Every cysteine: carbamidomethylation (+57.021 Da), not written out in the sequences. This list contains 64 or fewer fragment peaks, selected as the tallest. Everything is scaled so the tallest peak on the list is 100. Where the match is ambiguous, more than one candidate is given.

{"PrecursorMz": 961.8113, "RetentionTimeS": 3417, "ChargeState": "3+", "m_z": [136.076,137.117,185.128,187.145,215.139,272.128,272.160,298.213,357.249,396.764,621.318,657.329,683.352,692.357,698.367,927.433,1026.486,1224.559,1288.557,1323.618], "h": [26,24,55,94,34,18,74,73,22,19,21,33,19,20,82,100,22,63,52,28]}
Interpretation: TLGLYGK[Label:13C(6)15N(2)]DQQEAALVDM[Oxidation]VNDGVEDLR[Label:13C(6)15N(4)]
How sure: fairly high
Elemental formula: C109[13C]12H197N27[15N]6O45S
Precursor error: +1.2 ppm
Matched intensity: 74%
Bond coverage: 9 of 25
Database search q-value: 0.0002
Fragment ions: 136.076: imm(Y) | 185.128: y1 | 187.145: a2 | 215.139: b2 | 272.160: b3 | 298.213: y2 | 621.318: b11++ | 683.352: b13-H2O++ | 692.357: b13++ | 698.367: y6 | 927.433: y8 | 1288.557: y11

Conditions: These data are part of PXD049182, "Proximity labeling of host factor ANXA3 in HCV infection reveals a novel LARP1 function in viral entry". Sample conditions: organism: Homo sapiens; hepatitis C virus; strain: Huh7.5; material: cell lysate streptavidin pull-down; extract: biotinylated proteins, streptavidin enrichment, in-gel trypsin digest. Protein cleavage by trypsin. Instrument and fragmentation method: Q Exactive, HCD.